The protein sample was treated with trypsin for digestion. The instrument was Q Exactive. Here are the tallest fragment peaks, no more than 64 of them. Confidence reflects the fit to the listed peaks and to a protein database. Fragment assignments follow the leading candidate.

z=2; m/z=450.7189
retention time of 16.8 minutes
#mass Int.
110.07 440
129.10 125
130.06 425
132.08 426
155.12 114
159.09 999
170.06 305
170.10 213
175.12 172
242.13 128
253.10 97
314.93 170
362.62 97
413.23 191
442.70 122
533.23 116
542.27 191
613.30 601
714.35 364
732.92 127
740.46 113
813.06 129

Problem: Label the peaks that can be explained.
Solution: 175.12 = y1 +R | 413.23 = y3 +HT | 542.27 = y4 +E | 613.30 = y5 +A | 714.35 = y6 +T | 110.07 = imm H | 159.09 = imm W

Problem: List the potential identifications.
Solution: WTAEHTR (0.99)

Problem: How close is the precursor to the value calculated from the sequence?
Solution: The calculated value is m/z 450.7198, and the resulting error is -1.9 ppm.

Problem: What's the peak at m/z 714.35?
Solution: m/z: 714.35 | Ion: y6 | Description: the last 6 residues (TAEHTR), charge 1+